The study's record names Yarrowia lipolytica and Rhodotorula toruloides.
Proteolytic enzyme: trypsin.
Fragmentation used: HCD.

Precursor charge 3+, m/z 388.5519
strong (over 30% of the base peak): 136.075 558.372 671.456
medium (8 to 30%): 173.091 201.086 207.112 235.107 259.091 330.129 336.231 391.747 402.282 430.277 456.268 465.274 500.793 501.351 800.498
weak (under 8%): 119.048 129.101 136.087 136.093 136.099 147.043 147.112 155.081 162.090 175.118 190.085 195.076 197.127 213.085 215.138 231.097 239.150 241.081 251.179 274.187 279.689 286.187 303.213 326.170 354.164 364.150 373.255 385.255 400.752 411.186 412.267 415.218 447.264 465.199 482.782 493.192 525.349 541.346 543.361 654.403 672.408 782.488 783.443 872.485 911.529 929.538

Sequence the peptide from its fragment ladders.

Converting the precursor at m/z 388.5519 (3+) to neutral mass gives 1162.634 Da.

y fragments, read from the C-terminus, starting with one water and one proton (19.018):
y1 147.112: +128.094 = K
y2 303.213: +156.101 = R
y3 402.282: +99.069 = V
y4 501.351: +99.069 = V
y5 558.372: +57.021 = G
y6 671.456: +113.084 = L/I
y7 800.498: +129.042 = E
y8 929.538: +129.040 = E
Between the last y ion and the whole peptide (MH+): 234.10 = a gap consistent with A + Y, or F + S, or H + P

b series, reading in from the N-terminus, initial value a proton (1.007):
b2 235.107: +234.100 = a gap consistent with A + Y, or F + S, or H + P
b3 364.150: +129.043 = E
b4 493.192: +129.042 = E

Together the steps give <gap 234.100>EELGVVRK, with each open stretch written as its mass. I and L are not distinguished.

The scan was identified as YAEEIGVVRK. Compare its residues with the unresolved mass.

YA weighs 234.100, for the gap of 234.100.
Peptide mass: 1162.635 Da (calculated).

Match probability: 99%
Fragment annotation: y1 (147.112), y2 (303.213), y3 (402.282), y4 (501.351), y4++ (251.179), y5 (558.372), y5++ (279.689), y6 (671.456), y6++ (336.231), y7 (800.498), y7++ (400.752), y8 (929.538), y8++ (465.274), y9++ (500.793), b2 (235.107), b3 (364.150), b4 (493.192), y1-H2O (129.101), y2-NH3 (286.187), y3-NH3 (385.255), y5-NH3 (541.346), y7-H2O (782.488), y7-H2O++ (391.747), y8-H2O (911.529), y8-H2O++ (456.268), a2 (207.112), a4 (465.199), int(AE-CO) (173.091), int(AE) (201.086), int(EE-CO) (231.097), int(EE-H2O) (241.081), int(EE) (259.091), int(AEE) (330.129), int(GVVR) (412.267), immonium Y (136.075)